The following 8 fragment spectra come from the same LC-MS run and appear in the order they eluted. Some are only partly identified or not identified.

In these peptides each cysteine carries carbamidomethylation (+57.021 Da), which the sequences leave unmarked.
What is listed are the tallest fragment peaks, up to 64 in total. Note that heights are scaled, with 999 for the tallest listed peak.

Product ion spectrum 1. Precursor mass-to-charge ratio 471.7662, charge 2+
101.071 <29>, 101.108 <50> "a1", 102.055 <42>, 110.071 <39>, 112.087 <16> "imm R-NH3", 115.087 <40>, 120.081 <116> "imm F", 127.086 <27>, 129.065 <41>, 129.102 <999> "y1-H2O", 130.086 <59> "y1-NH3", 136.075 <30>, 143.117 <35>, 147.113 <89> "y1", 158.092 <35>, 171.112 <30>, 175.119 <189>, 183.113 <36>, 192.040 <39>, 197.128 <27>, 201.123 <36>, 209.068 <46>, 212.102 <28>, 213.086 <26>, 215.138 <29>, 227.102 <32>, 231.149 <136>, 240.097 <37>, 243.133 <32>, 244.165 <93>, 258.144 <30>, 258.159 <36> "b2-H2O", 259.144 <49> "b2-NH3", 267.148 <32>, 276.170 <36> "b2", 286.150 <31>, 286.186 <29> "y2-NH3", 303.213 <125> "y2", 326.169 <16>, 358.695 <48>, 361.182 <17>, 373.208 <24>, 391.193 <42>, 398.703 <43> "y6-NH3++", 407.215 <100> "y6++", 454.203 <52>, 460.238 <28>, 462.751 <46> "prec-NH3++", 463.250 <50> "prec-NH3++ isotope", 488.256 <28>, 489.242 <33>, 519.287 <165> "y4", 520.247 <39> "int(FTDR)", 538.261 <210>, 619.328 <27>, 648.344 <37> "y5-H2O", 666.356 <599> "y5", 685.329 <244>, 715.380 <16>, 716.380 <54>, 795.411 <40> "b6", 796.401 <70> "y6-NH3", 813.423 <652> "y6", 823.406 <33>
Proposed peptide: KFFTDRK with an M+1 precursor
Estimated probability: 99%
Mods: none
Formula: C44H68N12O11
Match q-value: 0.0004
Protein: Calmegin (CLGN, O14967)
Species: Homo sapiens

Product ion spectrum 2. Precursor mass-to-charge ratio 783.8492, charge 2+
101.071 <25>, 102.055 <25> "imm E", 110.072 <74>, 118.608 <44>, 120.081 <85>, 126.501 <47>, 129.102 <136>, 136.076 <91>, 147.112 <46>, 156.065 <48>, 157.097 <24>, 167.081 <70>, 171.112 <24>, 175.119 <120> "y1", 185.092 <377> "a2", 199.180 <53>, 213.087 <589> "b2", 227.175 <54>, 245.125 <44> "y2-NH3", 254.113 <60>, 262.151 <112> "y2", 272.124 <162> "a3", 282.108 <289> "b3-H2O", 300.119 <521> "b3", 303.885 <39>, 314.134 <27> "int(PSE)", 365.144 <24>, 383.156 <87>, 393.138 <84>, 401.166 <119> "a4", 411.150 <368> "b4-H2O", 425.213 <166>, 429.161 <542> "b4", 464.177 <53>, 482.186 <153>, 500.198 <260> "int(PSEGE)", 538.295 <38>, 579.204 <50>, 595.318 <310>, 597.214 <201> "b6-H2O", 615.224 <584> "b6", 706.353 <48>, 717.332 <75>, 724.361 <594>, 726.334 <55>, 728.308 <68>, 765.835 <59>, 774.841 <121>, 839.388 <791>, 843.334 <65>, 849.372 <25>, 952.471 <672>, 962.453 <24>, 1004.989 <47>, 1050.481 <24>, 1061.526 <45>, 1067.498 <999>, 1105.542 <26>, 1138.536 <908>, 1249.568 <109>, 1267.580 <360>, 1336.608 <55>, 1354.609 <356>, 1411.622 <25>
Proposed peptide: DPSEGEASGRTDTSR with an M+2 precursor
Estimated probability: 55%
Other candidates: other (45%)

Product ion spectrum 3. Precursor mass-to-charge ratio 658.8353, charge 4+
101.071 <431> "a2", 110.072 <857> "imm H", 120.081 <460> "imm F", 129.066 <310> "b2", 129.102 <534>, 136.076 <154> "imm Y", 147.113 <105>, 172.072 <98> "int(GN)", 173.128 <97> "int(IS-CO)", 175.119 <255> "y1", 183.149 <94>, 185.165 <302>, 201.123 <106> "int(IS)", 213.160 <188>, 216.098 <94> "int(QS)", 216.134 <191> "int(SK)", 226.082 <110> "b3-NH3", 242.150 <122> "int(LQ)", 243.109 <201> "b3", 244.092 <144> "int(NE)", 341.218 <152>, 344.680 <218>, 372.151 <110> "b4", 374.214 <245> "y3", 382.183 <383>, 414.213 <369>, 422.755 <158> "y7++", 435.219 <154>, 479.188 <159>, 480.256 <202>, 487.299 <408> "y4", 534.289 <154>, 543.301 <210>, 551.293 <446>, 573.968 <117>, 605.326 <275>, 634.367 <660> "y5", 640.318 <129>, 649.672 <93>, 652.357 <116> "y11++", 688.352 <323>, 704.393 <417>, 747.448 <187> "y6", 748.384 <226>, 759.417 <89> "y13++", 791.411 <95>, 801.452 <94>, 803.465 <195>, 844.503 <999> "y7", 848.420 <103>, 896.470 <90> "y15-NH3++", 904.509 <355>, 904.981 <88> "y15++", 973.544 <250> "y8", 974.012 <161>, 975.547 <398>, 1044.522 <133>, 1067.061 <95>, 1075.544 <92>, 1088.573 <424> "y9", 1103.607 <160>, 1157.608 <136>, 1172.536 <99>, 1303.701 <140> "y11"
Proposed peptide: AGNEQSVHQYTISKDEPLFLQAR with an M+1 precursor
Estimated probability: 99%
Mods: none
Formula: C115H179N33O38
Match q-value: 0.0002
Protein: Nebulin-related-anchoring protein (NRAP, Q86VF7)
Species: Homo sapiens

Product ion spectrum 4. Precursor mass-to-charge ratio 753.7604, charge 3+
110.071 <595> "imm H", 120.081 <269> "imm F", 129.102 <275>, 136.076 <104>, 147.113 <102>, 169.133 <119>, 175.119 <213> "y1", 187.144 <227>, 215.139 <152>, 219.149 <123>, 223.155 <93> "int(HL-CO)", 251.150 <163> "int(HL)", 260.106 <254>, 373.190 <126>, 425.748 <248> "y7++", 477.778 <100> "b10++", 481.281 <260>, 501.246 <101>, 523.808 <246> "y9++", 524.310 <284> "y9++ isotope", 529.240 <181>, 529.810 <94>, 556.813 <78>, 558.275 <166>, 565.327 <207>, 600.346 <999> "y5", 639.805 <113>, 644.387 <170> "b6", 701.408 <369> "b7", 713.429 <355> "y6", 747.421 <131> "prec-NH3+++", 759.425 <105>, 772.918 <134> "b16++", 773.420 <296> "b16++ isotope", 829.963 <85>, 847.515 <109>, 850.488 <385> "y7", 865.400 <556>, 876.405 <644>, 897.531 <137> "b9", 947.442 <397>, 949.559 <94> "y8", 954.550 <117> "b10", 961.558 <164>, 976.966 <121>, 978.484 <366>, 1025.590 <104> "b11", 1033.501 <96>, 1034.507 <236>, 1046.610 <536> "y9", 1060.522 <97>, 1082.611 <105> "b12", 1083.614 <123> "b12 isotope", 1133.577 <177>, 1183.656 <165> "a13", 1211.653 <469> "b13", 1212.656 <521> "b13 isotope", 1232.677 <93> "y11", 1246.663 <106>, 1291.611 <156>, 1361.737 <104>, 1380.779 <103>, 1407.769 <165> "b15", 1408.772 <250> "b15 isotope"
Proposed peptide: FRVAAVGPVGAGEPVHLPQTVR with an M+2 precursor
Estimated probability: 99%
Mods: none
Formula: C102H165N31O27
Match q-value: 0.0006
Protein: Obscurin (OBSCN, Q5VST9)
Species: Homo sapiens

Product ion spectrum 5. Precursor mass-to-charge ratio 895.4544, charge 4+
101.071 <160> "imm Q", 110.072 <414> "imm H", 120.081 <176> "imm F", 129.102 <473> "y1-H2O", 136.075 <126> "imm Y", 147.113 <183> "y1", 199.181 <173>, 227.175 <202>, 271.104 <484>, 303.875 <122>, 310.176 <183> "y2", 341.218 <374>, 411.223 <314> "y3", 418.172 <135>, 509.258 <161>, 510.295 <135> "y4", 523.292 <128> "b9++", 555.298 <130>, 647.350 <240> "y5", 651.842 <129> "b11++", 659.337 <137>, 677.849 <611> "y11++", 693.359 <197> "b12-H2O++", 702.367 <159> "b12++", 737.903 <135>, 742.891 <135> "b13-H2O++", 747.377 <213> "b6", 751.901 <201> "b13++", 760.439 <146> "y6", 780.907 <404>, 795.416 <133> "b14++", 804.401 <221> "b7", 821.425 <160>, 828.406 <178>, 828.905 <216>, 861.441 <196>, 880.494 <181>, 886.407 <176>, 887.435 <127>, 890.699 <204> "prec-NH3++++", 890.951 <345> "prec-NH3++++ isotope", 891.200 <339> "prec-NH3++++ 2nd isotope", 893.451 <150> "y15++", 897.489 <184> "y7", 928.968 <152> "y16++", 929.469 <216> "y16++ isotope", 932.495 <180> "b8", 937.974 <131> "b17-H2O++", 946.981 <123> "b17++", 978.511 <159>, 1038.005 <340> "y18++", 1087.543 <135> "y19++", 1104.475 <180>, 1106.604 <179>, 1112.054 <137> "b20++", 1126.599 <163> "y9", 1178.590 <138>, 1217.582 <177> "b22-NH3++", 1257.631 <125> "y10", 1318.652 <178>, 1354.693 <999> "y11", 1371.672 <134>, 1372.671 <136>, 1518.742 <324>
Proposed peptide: FRLNSEGKLEQTVSMATTTQPMTQHLHVTYK with an M+2 precursor
Estimated probability: 99%
Mods: none
Formula: C155H250N44O49S2
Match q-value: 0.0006
Protein: Peroxynitrite isomerase THAP4 (THAP4, Q8WY91)
Species: Homo sapiens

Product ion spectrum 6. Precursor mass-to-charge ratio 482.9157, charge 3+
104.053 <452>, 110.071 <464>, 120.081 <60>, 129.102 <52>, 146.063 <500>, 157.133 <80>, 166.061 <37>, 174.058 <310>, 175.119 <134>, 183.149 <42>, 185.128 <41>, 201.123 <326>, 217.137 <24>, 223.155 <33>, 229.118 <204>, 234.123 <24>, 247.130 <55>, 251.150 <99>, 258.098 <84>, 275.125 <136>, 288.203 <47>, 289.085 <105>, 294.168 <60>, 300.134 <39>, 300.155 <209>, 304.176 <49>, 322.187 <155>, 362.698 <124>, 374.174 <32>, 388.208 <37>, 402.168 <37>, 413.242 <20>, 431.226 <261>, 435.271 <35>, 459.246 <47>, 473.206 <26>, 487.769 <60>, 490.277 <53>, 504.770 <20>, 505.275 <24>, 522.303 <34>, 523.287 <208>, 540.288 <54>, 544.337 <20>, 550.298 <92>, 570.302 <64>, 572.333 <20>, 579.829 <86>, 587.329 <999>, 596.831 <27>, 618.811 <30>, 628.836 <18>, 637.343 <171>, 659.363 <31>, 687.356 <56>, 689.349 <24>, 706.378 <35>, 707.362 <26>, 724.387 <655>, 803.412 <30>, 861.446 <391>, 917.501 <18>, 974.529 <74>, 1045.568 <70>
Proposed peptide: no confident match

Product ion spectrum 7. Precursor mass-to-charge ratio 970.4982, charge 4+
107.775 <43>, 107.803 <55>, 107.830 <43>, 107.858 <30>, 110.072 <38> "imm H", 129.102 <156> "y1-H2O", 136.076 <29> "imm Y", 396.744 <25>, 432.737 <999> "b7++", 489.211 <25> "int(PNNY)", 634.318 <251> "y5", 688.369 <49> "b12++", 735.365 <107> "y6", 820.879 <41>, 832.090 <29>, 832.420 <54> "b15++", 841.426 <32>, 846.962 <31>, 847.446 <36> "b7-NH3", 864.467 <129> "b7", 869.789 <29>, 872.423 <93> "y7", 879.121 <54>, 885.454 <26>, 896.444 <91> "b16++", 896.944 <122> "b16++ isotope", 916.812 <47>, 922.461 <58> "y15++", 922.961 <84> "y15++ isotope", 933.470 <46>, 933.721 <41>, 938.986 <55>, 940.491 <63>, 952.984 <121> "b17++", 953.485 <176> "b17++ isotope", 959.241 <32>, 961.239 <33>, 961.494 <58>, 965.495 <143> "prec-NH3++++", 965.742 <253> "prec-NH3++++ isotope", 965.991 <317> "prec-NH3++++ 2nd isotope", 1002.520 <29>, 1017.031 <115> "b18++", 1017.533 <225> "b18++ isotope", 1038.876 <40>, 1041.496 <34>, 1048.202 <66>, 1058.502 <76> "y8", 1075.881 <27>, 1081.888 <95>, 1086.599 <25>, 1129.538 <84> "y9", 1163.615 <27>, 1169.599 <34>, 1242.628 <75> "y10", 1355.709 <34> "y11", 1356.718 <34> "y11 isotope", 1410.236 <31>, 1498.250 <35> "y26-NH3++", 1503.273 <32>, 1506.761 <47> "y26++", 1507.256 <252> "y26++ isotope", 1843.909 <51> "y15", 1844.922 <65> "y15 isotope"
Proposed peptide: LPERRPDPATIEGCAQLKPNNYLLAWHTPFNEK with an M+3 precursor
Estimated probability: 90%
Mods: only the fixed ones
Formula: C174H267N49O50S
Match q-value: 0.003
Protein: Inactive ADP-ribosyltransferase ARH2 (ADPRHL1, Q8NDY3)
Species: Homo sapiens

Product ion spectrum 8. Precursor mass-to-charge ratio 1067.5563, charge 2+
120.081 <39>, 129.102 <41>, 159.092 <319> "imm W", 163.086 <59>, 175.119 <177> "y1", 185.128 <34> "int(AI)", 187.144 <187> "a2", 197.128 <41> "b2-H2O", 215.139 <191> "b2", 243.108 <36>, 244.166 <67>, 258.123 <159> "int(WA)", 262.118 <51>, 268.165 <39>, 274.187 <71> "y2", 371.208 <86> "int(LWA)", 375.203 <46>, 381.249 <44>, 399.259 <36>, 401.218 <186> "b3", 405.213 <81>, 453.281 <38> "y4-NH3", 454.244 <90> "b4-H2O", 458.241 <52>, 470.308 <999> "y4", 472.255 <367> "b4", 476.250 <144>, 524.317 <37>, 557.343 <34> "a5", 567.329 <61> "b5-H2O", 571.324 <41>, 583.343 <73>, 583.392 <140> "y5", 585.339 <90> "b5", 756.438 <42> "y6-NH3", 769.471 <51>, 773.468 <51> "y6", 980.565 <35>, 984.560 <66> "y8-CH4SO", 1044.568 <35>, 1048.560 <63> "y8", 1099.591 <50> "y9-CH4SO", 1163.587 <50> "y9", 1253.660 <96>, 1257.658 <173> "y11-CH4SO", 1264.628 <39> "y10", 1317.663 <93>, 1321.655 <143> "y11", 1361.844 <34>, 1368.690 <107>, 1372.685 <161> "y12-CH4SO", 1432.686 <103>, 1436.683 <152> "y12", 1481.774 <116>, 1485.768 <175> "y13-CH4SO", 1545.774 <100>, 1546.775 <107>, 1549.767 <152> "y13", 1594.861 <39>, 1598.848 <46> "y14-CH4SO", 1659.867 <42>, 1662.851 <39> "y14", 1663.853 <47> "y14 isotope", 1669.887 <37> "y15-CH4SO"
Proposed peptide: TLWAILDGTDQM[Oxidation]W[Trp->Kynurenin]LPVVR
Estimated probability: 90%
Mods: oxidation on M12 and oxidation to kynurenine on W13
Formula: C97H152N24O28S
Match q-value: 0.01
Protein: Phosphoglycerate mutase 2 (PGAM2, P15259)
Species: Homo sapiens

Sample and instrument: The sample under study is from Homo sapiens. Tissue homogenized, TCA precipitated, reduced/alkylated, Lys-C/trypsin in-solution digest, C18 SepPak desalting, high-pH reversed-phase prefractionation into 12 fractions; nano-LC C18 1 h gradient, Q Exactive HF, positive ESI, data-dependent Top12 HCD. Conditions of this sample: material: right atrium biopsy; clinical group: mitral valve regurgitation; fraction: 5. Proteins were digested with trypsin. The spectra were recorded with HCD fragmentation.